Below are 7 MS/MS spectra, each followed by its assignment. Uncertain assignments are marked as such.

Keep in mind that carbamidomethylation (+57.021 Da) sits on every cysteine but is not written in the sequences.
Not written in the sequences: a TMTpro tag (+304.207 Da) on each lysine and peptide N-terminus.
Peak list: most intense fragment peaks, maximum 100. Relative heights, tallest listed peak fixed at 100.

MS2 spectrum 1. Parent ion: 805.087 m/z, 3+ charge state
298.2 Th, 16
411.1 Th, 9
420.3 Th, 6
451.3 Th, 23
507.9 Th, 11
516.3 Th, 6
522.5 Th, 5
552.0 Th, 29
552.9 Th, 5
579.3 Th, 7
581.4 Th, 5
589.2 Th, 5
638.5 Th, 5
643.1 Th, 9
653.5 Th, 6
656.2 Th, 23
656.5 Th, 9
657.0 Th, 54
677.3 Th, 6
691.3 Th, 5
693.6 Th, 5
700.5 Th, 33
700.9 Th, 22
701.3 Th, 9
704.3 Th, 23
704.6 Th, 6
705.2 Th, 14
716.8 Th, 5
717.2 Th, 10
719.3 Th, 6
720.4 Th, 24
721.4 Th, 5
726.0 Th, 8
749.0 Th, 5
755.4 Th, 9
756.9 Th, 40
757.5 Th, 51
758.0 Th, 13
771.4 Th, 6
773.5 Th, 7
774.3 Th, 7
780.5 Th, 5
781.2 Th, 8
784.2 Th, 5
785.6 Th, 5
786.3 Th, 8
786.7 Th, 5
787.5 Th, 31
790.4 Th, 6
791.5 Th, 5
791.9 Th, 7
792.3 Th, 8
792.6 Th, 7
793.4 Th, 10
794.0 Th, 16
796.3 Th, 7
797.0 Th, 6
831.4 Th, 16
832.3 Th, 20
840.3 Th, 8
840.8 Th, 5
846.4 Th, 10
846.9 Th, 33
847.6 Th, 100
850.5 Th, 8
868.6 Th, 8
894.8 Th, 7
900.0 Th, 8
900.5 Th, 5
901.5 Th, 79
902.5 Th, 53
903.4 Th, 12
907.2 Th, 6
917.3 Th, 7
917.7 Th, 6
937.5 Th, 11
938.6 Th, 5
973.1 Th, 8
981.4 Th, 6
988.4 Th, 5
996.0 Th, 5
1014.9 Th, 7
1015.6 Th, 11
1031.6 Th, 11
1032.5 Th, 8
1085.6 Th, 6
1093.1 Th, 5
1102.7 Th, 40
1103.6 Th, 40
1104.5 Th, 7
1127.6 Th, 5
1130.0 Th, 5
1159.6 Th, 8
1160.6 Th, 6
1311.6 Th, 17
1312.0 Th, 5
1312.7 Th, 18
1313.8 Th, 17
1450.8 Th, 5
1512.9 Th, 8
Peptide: GADTAPTLAPEALPSQGEVER
P(correct): 0.90
Lower-ranked matches: none close
Modified residues: only the fixed ones; Measured neutral mass: 2412.239 Da
Annotated peaks:
451.3  y8^2+
507.9  y9^2+
552.0  b9^2+
589.2  y5
656.5  y12^2+
700.5  b12^2+
717.2  y6
720.4  b5
721.4  b5 13C
756.9  b13^2+
847.6  y16^2+
900.5  b7-18
901.5  y8
902.5  y8 13C
1031.6  b8
1032.5  b8 13C
1085.6  y10
1102.7  b9
1311.6  y12
1512.9  b13

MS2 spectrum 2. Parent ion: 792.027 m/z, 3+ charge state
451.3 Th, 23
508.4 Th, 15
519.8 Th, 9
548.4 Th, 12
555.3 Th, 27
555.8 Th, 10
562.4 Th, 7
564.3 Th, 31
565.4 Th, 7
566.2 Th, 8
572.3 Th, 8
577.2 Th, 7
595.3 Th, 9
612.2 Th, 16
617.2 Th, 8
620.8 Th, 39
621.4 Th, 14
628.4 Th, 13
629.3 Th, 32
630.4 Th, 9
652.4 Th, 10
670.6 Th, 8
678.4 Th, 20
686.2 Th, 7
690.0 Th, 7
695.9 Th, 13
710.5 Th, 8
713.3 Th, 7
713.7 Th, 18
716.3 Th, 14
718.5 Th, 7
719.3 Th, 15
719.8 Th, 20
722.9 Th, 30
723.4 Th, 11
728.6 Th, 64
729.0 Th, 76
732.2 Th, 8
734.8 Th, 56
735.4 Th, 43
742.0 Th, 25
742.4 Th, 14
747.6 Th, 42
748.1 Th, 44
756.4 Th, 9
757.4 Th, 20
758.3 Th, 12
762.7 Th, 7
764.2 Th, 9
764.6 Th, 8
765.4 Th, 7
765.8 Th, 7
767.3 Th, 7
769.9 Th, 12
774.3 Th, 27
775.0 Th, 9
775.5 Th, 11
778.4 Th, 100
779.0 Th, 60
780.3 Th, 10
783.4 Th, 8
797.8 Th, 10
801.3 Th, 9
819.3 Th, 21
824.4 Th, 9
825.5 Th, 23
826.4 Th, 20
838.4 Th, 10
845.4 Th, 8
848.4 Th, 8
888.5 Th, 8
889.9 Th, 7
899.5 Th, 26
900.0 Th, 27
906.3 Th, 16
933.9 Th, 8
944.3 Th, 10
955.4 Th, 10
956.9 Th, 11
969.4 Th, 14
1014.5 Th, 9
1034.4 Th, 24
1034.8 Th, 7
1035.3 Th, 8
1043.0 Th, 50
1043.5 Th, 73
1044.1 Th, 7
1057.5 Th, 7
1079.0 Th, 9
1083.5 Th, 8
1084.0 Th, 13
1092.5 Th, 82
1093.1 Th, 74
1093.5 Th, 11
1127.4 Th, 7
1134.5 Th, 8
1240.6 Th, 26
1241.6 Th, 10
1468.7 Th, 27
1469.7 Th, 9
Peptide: LSDSMMSALDLSGNADDGVGD
P(correct): 0.90
Lower-ranked matches: none close
Modified residues: only the fixed ones; Measured neutral mass: 2373.059 Da
Annotated peaks:
577.2  y6
678.4  b10^2+
734.8  b11^2+
778.4  b12^2+
801.3  y9-18
819.3  y9
838.4  b5
899.5  b15^2+
906.3  y10
956.9  b16^2+
969.4  b6
1014.5  b17^2+
1043.0  b18^2+
1083.5  b19-18^2+
1092.5  b19^2+
1127.4  b8
1134.5  y12
1240.6  b9
1241.6  b9 13C
1468.7  b11
1469.7  b11 13C

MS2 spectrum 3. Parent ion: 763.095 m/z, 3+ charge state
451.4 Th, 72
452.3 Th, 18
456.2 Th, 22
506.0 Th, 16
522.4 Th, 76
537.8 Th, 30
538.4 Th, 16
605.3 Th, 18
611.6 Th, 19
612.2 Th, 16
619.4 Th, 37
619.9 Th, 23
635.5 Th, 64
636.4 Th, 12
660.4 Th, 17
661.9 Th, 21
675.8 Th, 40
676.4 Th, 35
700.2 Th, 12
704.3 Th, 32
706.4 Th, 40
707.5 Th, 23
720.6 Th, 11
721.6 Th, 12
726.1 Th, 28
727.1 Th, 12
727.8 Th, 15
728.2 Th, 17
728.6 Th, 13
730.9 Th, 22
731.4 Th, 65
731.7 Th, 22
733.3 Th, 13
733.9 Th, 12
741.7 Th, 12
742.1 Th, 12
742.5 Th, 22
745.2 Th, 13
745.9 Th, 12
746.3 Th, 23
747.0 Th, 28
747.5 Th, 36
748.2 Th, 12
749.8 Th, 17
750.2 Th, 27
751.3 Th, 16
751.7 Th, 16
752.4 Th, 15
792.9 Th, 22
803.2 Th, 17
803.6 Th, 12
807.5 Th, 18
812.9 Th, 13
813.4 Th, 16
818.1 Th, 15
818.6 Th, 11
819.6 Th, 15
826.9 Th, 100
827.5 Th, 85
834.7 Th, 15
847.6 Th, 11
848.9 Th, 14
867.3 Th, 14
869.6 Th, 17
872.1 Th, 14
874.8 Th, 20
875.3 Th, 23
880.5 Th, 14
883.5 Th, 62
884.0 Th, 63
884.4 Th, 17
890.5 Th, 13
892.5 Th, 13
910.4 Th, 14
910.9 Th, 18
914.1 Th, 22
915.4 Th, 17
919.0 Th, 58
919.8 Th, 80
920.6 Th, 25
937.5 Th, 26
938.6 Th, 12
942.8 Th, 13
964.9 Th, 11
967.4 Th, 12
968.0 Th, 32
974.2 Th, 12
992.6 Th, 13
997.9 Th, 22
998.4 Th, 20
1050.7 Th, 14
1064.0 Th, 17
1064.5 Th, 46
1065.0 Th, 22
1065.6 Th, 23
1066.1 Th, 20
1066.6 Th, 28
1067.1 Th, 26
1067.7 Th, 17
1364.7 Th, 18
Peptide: INIHEYYLGNMLAK
P(correct): 0.99
Lower-ranked matches: none close
Modified residues: only the fixed ones; Measured neutral mass: 2286.263 Da
Annotated peaks:
451.4  y1
452.3  y1 13C
522.4  y2
537.8  b6^2+
619.4  b7^2+
635.5  y3
636.4  y3 13C
675.8  b8^2+
704.3  b9^2+
826.9  b11^2+
880.5  y5
884.0  b12^2+
919.0  b13^2+
937.5  y6
938.6  y6 13C
1050.7  y7

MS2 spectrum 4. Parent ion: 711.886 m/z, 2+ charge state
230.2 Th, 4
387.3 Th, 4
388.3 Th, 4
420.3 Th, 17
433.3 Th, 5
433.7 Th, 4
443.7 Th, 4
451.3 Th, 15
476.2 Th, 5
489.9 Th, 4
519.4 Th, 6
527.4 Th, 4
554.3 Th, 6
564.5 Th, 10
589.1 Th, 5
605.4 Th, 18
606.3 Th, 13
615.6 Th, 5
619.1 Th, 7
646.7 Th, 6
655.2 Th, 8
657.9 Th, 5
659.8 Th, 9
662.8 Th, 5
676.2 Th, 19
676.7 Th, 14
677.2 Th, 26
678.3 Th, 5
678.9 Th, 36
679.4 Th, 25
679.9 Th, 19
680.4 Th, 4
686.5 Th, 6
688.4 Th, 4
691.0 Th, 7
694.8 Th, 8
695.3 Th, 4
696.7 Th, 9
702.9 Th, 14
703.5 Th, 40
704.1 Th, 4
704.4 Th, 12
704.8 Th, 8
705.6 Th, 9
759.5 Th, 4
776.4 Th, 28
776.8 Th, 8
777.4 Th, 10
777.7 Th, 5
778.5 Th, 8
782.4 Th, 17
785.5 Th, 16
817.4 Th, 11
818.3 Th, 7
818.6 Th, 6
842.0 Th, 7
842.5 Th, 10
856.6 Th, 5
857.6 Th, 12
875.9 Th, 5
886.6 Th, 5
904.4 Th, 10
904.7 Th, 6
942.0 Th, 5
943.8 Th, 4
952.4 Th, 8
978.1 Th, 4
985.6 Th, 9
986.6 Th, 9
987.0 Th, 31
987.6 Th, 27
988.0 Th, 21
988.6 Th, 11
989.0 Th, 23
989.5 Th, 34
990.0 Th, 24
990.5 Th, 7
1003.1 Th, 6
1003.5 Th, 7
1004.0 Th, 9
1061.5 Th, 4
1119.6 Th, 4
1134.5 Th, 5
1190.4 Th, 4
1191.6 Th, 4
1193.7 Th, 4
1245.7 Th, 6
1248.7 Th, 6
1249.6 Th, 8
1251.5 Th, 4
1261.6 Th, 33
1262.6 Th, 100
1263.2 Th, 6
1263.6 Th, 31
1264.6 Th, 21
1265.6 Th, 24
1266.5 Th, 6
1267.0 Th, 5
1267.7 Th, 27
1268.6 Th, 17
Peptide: GNEVISVMNR
P(correct): 0.90
Lower-ranked matches: none close
Modified residues: only the fixed ones; Measured neutral mass: 1421.757 Da
Annotated peaks:
420.3  y3
476.2  b2
519.4  y4
605.4  b3
676.2  a4
686.5  b4-18
702.9  precursor-18^2+
817.4  b5
818.3  b5 13C
886.6  b6-18
904.4  b6
985.6  b7-18
1003.5  b7
1061.5  y9
1134.5  b8
1248.7  b9

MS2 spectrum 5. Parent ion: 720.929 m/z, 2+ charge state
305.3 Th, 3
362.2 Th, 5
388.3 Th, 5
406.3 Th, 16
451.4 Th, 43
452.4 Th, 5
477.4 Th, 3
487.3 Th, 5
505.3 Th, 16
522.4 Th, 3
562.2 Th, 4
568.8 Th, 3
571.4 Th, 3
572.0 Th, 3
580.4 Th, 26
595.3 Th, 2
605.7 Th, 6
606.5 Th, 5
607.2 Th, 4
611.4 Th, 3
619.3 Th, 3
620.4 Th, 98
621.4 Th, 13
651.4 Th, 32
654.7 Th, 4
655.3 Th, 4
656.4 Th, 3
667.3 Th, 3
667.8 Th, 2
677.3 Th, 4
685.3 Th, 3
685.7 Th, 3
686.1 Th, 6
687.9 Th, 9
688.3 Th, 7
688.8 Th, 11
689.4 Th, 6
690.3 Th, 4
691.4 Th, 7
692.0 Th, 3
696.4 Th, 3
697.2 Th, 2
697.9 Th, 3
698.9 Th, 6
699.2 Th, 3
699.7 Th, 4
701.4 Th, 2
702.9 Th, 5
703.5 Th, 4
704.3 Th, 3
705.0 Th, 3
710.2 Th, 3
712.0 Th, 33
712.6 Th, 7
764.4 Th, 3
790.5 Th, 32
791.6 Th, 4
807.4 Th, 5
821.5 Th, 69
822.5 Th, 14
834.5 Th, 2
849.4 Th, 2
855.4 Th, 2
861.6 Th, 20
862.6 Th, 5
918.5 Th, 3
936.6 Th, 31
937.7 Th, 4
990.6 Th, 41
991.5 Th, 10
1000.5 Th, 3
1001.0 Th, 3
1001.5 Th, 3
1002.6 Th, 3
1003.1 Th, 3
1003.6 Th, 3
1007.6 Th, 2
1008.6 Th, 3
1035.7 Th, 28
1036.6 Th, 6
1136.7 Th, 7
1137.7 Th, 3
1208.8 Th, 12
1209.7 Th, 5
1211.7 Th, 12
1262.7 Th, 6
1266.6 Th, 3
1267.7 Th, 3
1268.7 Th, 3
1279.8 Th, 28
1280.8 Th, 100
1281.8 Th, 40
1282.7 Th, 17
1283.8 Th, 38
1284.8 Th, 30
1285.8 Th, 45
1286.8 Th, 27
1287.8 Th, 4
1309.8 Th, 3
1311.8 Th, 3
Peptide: TVDVAAEK
P(correct): 0.99
Lower-ranked matches: none close
Modified residues: only the fixed ones; Measured neutral mass: 1439.843 Da
Annotated peaks:
406.3  b1
451.4  y1
452.4  y1 13C
477.4  a2
487.3  b2-18
505.3  b2
580.4  y2
620.4  b3
621.4  b3 13C
651.4  y3
691.4  a4
712.0  precursor-18^2+
790.5  b5
791.6  b5 13C
821.5  y5
822.5  y5 13C
861.6  b6
862.6  b6 13C
936.6  y6
937.7  y6 13C
990.6  b7
991.5  b7 13C
1035.7  y7
1036.6  y7 13C

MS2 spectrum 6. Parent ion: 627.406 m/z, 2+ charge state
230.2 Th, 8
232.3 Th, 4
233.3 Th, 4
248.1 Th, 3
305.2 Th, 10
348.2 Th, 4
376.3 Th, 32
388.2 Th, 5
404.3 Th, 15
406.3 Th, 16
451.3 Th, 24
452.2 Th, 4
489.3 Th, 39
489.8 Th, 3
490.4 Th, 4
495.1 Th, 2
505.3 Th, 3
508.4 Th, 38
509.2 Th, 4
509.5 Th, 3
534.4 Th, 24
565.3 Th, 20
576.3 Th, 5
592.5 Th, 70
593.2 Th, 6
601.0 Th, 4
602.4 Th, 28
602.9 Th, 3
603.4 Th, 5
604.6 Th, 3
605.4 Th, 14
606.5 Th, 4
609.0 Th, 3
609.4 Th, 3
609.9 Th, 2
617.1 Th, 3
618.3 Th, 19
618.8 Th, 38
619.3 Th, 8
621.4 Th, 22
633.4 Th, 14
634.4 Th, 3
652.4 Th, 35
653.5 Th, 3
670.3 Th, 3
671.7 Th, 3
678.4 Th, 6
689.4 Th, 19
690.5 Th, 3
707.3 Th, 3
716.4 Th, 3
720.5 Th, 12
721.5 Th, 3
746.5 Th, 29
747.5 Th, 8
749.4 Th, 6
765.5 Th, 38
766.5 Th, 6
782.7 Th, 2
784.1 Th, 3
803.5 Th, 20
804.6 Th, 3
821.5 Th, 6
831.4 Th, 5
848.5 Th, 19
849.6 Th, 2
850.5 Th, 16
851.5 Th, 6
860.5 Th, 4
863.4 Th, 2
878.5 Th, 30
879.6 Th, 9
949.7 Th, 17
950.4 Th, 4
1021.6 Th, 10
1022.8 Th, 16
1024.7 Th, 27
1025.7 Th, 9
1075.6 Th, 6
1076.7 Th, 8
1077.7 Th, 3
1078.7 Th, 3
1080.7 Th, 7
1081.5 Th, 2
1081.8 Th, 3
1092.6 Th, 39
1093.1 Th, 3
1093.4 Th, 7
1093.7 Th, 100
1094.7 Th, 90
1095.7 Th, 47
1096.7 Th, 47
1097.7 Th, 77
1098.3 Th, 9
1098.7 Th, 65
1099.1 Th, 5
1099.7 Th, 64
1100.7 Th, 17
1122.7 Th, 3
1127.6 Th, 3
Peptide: ALSGGLK
P(correct): 0.55
Lower-ranked matches: TVAGIGK (0.20); something unlisted (0.25)
More than one peptide fits the precursor and some of the fragments.
Measured neutral mass: 1252.797 Da
Annotated peaks (best match):
348.2  a1
376.3  b1
451.3  y1
452.2  y1 13C
489.3  b2
576.3  b3
605.4  a4
618.8  precursor-18^2+
621.4  y3
633.4  b4
634.4  b4 13C
678.4  y4
765.5  y5
766.5  y5 13C
803.5  b6
804.6  b6 13C
860.5  y6-18
878.5  y6
879.6  y6 13C

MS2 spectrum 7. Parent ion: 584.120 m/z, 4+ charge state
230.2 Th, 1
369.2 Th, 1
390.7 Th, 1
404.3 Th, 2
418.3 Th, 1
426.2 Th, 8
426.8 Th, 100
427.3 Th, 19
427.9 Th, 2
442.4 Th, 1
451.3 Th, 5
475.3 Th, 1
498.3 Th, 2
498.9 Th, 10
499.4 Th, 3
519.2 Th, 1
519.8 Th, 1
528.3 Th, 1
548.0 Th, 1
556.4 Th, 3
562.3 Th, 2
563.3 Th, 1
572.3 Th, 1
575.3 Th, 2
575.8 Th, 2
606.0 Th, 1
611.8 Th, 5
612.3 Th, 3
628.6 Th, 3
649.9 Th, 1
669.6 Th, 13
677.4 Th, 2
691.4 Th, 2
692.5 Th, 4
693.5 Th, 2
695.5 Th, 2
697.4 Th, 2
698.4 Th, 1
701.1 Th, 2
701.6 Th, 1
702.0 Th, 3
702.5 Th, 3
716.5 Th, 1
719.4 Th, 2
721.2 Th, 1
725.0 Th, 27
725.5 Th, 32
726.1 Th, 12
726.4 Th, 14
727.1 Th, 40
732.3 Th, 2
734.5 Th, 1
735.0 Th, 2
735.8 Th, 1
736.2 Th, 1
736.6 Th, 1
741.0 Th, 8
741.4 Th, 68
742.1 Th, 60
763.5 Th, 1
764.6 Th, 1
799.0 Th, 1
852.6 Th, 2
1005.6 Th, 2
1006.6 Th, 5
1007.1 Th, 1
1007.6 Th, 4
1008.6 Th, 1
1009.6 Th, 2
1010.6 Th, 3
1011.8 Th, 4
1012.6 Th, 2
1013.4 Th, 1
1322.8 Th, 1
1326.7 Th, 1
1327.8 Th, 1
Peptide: KDPSSVDIKK
P(correct): 0.99
Lower-ranked matches: none close
Modified residues: only the fixed ones; Measured neutral mass: 2332.451 Da
Annotated peaks:
426.8  b2^2+
451.3  y1
498.9  y3^2+
556.4  y4^2+
562.3  b5^2+
611.8  b6^2+
628.6  b9^3+
669.6  b7^2+
725.5  b8^2+
741.4  y8^2+
852.6  b2

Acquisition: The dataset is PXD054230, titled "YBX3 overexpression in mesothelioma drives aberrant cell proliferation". Sampled organism(s): Homo sapiens. The study examines changes in RNA-binding proteins in malignant pleural mesothelioma using orthogonal organic phase separation (OOPS). Interfaces (RNA-bound proteins) and inputs (total proteome) of three patient-derived mesothelioma cell lines and healthy primary control cells grown under standard conditions were TMT-multiplexed and analysed, with each deposited result covering all cell lines. The sample: material: cultured cells; mixed conditions: mesothelioma patient-derived cell lines 7T, 8T, 13T and healthy primary control cells. The protease here was trypsin. Spectra were acquired by CID fragmentation; the instrument was Orbitrap Fusion Lumos. Expect fragment mass errors of up to 0.5 m/z.